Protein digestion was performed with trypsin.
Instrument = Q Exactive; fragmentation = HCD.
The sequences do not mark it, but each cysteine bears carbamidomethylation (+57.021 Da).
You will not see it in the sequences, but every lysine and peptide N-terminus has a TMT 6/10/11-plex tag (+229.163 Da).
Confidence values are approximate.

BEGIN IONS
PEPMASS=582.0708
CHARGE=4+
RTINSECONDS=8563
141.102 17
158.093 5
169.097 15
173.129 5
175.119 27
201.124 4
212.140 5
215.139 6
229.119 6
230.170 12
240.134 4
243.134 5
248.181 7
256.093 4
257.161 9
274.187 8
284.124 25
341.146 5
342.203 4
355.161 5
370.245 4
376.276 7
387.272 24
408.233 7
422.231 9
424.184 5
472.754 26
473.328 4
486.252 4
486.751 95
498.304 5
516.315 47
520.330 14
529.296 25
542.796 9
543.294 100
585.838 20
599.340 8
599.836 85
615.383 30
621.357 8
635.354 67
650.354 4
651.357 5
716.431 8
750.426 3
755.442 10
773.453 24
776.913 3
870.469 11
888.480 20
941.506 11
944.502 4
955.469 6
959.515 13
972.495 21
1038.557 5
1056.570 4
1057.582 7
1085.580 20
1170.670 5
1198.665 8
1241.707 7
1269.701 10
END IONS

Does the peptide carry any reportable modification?
No, nothing to report.

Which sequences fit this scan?
AREQEELLAPADGTVELVR
Match confidence: high

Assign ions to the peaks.
141.10: int. AP-CO, 158.09: y1-NH3, 169.10: int. AP, 173.13: int. TV-CO, 175.12: y1, 201.12: int. TV, 215.14: int. EL-CO, 229.12: int. VE, 230.17: whole tag, 240.13: int. APA, 243.13: int. EL, 257.16: y2-NH3, 274.19: y2, 284.12: int. PAD, 341.15: int. PADG, 342.20: int. VEL, 355.16: int. APAD, 370.25: y3-NH3, 387.27: y3, 422.23: b5++, 486.75: b6++, 498.30: y4-H2O, 516.32: y4, 543.29: b7++, 599.84: b8++, 615.38: y5, 635.35: b9++, 716.43: y6, 755.44: y7-H2O, 773.45: y7, 776.91: b12++, 870.47: y16++, 888.48: y8, 941.51: y9-H2O, 944.50: a6, 955.47: b6-NH3, 959.52: y9, 972.50: b6, 1038.56: y10-H2O, 1056.57: y10, 1057.58: a7, 1085.58: b7, 1170.67: a8, 1198.67: b8, 1241.71: a9, 1269.70: b9

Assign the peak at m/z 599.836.
At m/z 599.836: b8++, corresponding to the first 8 residues (AREQEELL), charge 2+.

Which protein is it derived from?
Thymidine phosphorylase (TYMP, P19971), residues 375 to 393.

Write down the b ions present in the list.
b5, b6, b7, b8, b9 and b12.

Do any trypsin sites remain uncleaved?
Total missed: 1 (after R2).